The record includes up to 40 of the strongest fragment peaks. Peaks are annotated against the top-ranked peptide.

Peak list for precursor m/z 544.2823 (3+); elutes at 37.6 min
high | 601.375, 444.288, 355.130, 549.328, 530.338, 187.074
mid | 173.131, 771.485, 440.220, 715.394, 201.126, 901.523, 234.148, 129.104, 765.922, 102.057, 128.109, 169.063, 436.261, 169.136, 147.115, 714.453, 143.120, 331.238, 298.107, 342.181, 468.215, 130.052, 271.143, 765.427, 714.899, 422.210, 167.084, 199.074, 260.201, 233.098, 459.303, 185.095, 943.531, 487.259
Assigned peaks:
m/z 901.523: y8
m/z 549.328: y10++
m/z 102.057: a1
m/z 233.098: a2
Best candidate: EMGSEPVADDVVVKR [about even]
Measured neutral mass: 1629.825 Da

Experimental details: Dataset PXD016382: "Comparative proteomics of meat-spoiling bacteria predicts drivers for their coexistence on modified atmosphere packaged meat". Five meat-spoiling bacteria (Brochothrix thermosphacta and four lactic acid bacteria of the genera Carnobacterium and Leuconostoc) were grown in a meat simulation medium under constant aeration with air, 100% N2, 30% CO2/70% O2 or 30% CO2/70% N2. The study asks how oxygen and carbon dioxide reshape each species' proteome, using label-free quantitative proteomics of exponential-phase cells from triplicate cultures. Sample details: material: bacterial cells; medium: meat simulation medium; time: exponential growth phase. Proteins were proteolysed with trypsin. For these measurements the instrument was Q Exactive HF-X and fragmentation was done by HCD.